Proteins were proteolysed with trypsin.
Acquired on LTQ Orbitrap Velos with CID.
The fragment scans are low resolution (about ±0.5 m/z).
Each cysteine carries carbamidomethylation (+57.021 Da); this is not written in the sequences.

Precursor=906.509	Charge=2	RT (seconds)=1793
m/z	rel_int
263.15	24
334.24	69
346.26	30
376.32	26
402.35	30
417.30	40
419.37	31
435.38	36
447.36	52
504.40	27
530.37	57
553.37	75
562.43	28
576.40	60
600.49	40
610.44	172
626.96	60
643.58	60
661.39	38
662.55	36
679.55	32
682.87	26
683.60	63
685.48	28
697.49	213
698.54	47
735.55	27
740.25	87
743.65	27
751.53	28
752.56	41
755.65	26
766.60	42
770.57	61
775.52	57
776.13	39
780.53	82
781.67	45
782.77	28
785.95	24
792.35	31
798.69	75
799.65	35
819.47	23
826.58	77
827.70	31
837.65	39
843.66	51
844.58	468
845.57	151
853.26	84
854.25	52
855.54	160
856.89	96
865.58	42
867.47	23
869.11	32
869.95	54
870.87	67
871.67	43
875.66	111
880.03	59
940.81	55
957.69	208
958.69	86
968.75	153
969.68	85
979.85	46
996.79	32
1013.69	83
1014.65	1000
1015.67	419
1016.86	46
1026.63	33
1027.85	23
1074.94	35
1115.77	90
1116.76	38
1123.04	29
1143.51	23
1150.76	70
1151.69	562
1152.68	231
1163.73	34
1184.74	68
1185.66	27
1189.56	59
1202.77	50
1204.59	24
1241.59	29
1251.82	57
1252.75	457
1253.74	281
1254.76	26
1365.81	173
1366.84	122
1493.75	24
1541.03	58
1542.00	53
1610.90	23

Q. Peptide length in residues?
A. 17 residues long.

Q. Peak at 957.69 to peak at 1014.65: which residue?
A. gap=56.96; residue=glycine (G); residue mass=57.02

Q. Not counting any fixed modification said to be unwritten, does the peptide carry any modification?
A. Affirmative: a heavy SILAC label on R17.

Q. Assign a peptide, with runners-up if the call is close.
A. VYAILTHGIFSGPAISR[Label:13C(6)15N(4)], 99%

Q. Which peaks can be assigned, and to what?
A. 1014.65 y10, 1151.69 y11, 844.58 y8, 1252.75 y12, 1015.67 y10 isotope, 1253.74 y12 isotope, 1152.68 y11 isotope, 697.49 y7, 957.69 y9, 1365.81 y13, 610.44 y6, 855.54 b8, 968.75 b9, 845.57 y8 isotope, 1366.84 y13 isotope, 856.89 y16++, 1115.77 b10, 740.25 y14++, 958.69 y9 isotope, 969.68 b9 isotope, 780.53 b7-H2O, 826.58 y8-H2O, 553.37 y5, 334.24 b3, 1184.74 b11-H2O, 770.57 a7, 643.58 b6-H2O, 576.40 y11++, 626.96 y12++, 1541.03 b15, 775.52 y15++, 1542.00 b15 isotope, 447.36 b4, 1202.77 b11, 698.54 y7 isotope, 781.67 b7-H2O isotope, 1116.76 b10 isotope, 661.39 b6, 419.37 a4, 827.70 y8-H2O isotope, 1185.66 b11-H2O isotope, 263.15 b2